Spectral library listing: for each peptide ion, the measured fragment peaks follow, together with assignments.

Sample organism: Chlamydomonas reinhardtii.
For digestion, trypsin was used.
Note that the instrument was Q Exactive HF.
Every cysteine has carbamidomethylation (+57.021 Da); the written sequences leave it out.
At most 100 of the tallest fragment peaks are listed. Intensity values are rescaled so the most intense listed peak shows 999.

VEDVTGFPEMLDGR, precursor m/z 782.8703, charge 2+
120.081 | 29 imm. F
136.076 | 20
144.051 | 12
147.113 | 24
163.054 | 12
169.097 | 23
173.172 | 11
175.119 | 29 y1
180.126 | 13
202.083 | 17
210.703 | 29
211.144 | 21
213.086 | 20
229.118 | 36 b2
232.140 | 23 y2
242.149 | 22
257.198 | 16
276.133 | 25
299.138 | 28
344.146 | 113 b3
401.240 | 31
698.543 | 112
817.390 | 278 y7
854.490 | 160
1021.480 | 384 y9
1122.525 | 999 y10
1178.551 | 267
Match confidence: almost certain

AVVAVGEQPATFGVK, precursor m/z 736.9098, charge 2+
129.102 | 22 y1-H2O
136.076 | 11
143.118 | 21 a2
147.113 | 11 y1
171.113 | 62 b2
173.092 | 18 AT internal
175.119 | 48
201.087 | 25
201.123 | 11
216.098 | 13
219.116 | 22
226.119 | 12 QP internal
228.133 | 15 AVG internal
235.117 | 10
242.149 | 17
270.180 | 97 b3
288.203 | 29
299.205 | 11
303.213 | 118
313.224 | 14 a4
329.184 | 13
341.219 | 91 b4
365.182 | 48
371.240 | 24
383.191 | 31
385.134 | 37
425.165 | 10
449.312 | 13
450.272 | 40 y4
456.208 | 27
474.234 | 19 PATFG internal
478.262 | 24
484.202 | 24
518.308 | 110
538.302 | 27
551.317 | 63 y5
585.794 | 61
590.788 | 61
625.309 | 46
634.325 | 72
637.365 | 42
647.350 | 184
678.335 | 42
719.408 | 341 y7
775.439 | 68
792.389 | 47
807.466 | 58
830.428 | 149 y8-NH3
863.415 | 88
889.483 | 160
921.476 | 65
967.487 | 102
976.516 | 110 y9
1016.522 | 126 y10-NH3
1033.528 | 999 y10
1045.580 | 83
1054.536 | 74
1067.501 | 70
1132.587 | 262 y11
1144.571 | 52
1170.578 | 195
1226.580 | 376
1267.641 | 399
1372.687 | 325
Match confidence: almost certain